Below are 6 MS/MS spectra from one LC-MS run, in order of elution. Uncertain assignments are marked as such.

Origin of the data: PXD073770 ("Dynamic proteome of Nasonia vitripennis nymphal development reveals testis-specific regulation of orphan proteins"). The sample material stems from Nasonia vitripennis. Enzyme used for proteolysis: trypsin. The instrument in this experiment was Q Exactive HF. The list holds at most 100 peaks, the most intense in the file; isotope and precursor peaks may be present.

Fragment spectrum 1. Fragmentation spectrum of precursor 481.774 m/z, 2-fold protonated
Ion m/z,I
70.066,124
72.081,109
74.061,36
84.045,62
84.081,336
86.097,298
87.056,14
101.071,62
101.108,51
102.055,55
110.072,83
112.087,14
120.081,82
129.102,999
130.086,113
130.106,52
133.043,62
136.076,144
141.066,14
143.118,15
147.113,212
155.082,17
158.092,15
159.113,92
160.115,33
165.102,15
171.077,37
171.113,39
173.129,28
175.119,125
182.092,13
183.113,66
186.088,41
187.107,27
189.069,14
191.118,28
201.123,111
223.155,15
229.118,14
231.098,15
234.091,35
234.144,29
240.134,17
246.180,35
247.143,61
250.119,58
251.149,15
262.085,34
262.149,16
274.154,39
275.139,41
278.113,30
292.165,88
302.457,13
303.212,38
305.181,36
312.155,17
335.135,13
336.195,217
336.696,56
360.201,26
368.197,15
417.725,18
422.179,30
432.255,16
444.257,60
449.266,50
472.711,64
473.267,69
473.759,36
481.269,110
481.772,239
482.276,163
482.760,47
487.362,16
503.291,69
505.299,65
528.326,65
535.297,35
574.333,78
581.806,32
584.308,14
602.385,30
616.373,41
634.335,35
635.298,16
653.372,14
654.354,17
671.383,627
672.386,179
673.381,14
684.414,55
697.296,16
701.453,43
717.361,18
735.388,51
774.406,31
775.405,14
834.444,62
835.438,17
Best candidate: C[Carbamidomethyl]TVDKLVK
Reliability: 90%
Calculated monoisotopic mass: 961.5267 Da; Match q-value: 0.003
Peak identities: 147.113 (y1+), 246.180 (y2+), 487.362 (y4+), 602.385 (y5+), 701.453 (y6+), 262.085 (b2+), 717.361 (b6+), 129.102 (y1-H2O+), 130.086 (y1-NH3+), 133.043 (a1+), 234.091 (a2+), 481.772 (precursor++), 72.081 (Imm-V), 74.061 (Imm-T), 84.081 (Imm-K-NH3), 86.097 (Imm-L/I), 101.108 (Imm-K), 130.106 (y1-H2O+ isotope), 482.276 (precursor++ isotope)
Looks chimeric with: KYPTLANR [z=2] - 175.119 (y1+), 292.165 (b2+), 360.201 (y3+), 574.333 (y5+), 671.383 (y6+), 834.444 (y7+)

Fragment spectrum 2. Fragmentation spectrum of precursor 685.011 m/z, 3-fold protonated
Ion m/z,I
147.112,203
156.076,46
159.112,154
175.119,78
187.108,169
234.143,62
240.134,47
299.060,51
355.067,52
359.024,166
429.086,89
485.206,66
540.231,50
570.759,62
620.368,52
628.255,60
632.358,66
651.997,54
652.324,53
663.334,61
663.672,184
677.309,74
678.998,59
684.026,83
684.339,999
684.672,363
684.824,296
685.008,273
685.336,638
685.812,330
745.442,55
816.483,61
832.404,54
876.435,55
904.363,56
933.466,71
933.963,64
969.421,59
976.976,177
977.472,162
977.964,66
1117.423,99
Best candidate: unknown

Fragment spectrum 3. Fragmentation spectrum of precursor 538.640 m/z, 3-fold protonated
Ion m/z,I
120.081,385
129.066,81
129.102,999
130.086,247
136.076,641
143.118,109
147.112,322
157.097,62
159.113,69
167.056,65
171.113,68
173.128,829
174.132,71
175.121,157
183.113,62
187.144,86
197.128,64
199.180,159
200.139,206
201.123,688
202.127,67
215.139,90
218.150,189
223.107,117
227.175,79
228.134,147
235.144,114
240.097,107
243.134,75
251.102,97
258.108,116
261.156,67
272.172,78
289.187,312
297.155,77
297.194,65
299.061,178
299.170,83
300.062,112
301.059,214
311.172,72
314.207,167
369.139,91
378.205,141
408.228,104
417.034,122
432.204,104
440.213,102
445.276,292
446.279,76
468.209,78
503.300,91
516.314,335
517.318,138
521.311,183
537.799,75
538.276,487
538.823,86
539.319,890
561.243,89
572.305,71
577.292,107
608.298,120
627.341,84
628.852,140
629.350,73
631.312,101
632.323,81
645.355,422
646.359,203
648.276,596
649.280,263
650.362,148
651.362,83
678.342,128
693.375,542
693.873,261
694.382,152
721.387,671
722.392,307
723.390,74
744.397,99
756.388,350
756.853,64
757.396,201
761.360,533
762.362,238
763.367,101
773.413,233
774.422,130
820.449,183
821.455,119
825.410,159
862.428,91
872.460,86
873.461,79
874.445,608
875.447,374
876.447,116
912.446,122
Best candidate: not identified
Several fragments fit a peptide of similar m/z: TVILSEC[Carbamidomethyl]PR [z=2] - 201.123 (b2+), 272.172 (y2+), 314.207 (b3+), 432.204 (y3+), 561.243 (y4+), 648.276 (y5+), 761.360 (y6+), 874.445 (y7+)

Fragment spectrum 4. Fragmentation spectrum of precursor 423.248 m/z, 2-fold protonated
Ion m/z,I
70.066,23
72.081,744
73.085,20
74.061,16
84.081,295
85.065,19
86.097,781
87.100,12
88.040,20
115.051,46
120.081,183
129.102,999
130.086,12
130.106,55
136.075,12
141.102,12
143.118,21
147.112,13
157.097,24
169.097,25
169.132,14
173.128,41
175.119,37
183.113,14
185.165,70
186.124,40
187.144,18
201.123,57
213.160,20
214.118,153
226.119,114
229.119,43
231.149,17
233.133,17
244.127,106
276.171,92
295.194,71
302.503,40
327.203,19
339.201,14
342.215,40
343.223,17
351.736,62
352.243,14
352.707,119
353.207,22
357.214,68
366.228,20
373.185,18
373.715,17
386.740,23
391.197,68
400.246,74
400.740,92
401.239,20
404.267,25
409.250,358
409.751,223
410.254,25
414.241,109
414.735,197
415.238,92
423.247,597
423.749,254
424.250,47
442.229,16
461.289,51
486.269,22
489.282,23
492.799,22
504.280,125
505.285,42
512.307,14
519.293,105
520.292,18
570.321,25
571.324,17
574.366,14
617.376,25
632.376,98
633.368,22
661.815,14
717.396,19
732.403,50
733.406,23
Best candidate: NVKLM[Oxidation]PK
Reliability: 25%
Alternative assignments: KTPSRTR, probability 25%
Different peptides fit this precursor.
Peak identities (first sequence): 147.112 (y1+), 391.197 (y3+), 504.280 (y4+), 632.376 (y5+), 366.228 (y6++), 214.118 (b2+), 342.215 (b3+), 129.102 (y1-H2O+), 130.086 (y1-NH3+), 327.203 (y3-CH4SO+), 486.269 (y4-H2O+), 244.127 (y4-NH3++), 186.124 (a2+), 414.241 (precursor-H2O++), 414.735 (precursor-NH3++), 423.247 (precursor++), 70.066 (Imm-P), 72.081 (Imm-V), 84.081 (Imm-K-NH3), 86.097 (Imm-L/I), 73.085 (Imm-V isotope), 87.100 (Imm-L/I isotope), 130.106 (y1-H2O+ isotope), 415.238 (precursor-NH3++ isotope), 423.749 (precursor++ isotope), 424.250 (precursor++ 2nd isotope), 505.285 (y4+ isotope)

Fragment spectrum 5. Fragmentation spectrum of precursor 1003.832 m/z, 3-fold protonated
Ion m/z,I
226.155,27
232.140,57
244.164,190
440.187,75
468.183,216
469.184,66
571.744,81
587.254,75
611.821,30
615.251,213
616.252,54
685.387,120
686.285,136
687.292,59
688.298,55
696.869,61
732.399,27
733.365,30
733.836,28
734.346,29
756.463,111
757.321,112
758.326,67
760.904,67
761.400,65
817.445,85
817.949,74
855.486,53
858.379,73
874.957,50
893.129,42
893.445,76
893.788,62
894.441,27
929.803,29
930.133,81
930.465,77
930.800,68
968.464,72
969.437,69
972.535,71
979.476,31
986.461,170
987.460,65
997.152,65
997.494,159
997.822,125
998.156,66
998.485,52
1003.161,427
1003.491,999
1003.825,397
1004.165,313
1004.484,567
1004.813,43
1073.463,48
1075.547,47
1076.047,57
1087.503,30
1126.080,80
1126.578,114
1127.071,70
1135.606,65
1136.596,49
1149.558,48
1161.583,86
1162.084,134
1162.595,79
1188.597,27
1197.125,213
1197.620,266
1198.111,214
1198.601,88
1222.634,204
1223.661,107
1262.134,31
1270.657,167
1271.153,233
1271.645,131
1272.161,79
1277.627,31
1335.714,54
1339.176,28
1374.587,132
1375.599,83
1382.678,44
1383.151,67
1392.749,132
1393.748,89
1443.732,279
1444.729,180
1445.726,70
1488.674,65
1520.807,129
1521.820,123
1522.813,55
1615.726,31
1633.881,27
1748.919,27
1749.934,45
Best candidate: unidentified
Several fragments fit a peptide of similar m/z: SDQHFAATTNSVDLGAGLSYTDKQQKPK [z=3] - 244.164 (y2+), 468.183 (b4+), 615.251 (b5+), 686.285 (b6+), 757.321 (b7+), 858.379 (b8+), 1073.463 (b10+), 1135.606 (y9+), 1222.634 (y10+), 1374.587 (b13+), 1392.749 (y12+), 1520.807 (y14+), 1615.726 (b16+), 1633.881 (y15+), 1748.919 (y16+)

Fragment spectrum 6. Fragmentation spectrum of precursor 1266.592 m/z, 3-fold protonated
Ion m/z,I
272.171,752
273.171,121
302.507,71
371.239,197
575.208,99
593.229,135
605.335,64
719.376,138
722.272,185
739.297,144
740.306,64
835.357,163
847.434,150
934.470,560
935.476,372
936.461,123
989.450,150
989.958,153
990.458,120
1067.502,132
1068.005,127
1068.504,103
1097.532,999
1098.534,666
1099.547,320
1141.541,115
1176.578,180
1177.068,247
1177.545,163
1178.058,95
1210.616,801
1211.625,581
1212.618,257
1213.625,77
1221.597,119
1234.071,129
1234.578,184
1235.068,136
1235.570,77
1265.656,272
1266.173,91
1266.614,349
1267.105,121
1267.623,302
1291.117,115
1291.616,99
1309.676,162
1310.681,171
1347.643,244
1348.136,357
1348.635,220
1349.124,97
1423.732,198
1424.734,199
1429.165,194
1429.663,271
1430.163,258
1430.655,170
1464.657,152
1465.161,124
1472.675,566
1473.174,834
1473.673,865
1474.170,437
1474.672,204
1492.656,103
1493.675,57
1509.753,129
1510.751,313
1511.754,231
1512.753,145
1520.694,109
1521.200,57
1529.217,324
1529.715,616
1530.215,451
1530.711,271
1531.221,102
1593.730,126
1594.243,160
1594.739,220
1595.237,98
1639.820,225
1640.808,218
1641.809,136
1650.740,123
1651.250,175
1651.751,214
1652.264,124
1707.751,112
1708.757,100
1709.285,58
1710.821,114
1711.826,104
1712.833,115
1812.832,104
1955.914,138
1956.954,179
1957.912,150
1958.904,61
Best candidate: unidentified